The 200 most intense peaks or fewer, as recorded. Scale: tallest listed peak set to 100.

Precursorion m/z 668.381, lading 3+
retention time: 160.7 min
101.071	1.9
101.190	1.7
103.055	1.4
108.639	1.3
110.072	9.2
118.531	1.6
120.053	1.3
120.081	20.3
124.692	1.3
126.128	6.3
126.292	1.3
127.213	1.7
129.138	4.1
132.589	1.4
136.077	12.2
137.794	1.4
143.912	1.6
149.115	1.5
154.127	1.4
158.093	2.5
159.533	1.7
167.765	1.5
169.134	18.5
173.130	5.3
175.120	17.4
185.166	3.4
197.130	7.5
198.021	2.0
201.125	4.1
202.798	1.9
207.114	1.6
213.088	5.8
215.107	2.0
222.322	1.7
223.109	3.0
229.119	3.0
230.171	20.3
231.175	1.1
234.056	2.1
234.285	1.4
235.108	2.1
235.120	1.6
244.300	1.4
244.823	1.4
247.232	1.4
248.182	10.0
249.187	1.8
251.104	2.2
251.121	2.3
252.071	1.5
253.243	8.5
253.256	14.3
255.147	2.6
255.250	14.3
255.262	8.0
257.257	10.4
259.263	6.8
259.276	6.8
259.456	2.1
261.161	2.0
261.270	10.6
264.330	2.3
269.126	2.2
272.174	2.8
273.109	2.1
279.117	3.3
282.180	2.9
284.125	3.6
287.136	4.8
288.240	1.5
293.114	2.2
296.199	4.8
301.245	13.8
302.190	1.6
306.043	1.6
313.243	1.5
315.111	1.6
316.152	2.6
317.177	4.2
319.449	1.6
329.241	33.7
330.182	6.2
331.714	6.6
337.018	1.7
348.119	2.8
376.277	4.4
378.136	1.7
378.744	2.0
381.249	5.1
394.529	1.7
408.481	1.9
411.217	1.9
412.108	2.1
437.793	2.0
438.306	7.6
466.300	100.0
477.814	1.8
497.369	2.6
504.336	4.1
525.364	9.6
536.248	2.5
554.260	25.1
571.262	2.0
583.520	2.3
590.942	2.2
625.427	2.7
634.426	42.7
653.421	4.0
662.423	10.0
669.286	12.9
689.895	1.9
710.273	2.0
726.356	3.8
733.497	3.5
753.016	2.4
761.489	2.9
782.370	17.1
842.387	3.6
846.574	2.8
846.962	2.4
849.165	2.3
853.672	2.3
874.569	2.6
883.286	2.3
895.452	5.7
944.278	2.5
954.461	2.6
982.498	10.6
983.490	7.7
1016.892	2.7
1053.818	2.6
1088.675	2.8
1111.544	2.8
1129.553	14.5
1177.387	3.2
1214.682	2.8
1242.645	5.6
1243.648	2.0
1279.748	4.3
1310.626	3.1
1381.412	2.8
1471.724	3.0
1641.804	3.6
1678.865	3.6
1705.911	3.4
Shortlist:
1. (+229.16)-VHPVVLFSIIDSYER: very strong
Formula: C91[13C]4H148N21[15N]O25
Calculated mass: 2002.1091 Da
Backbone bonds with an ion: 11 of 14
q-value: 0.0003
Species: Mytilus galloprovincialis
Order not fixed by the main ion series: I10-D11, S12-E14
Peak labels: 175.12 is y_1, 554.26 is y_4, 782.37 is y_6, 895.45 is y_7, 982.50 is y_8, 1129.55 is y_9, 1242.65 is y_10, 329.24 is b_1, 466.30 is b_2, 282.18 is b_3++, 662.42 is b_4, 331.71 is b_4++, 761.49 is b_5, 381.25 is b_5++, 874.57 is b_6, 437.79 is b_6++, 158.09 is y_1-NH3, 287.14 is y_2-NH3, 536.25 is y_4-H2O, 1111.54 is y_9-H2O, 301.25 is a_1, 438.31 is a_2, 634.43 is a_4, 733.50 is a_5, 169.13 is PV-CO internal, 173.13 is SI-CO internal, 197.13 is PV internal, 201.13 is SI internal, 207.11 is FS-CO internal, 223.11 is SY-CO internal, 229.12 is ID internal, 235.11 is FS internal, 235.12 is HP internal, 251.10 is SY internal, 261.16 is LF internal, 293.11 is YE internal, 296.20 is PVV internal, 316.15 is IDS internal, 110.07 is Imm-H, 120.08 is Imm-F, 136.08 is Imm-Y, 230.17 is whole tag, 126.13 is reporter ion, 129.14 is reporter ion, 231.18 is whole tag 13C, 1243.65 is y_10 13C

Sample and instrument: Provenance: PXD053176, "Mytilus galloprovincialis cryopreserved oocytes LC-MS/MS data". Species sampled: Mytilus galloprovincialis. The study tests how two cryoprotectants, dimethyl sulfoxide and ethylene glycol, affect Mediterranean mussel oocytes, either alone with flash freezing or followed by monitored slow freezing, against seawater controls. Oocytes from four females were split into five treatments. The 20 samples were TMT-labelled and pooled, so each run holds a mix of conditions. Sample conditions: material: oocytes; multiplexed conditions: seawater control, DMSO 1.5 M, ethylene glycol 1.5 M, each cryoprotectant with flash freezing or monitored slow freezing; fraction: 8. Protease: trypsin. Which instrument? LTQ Orbitrap Elite.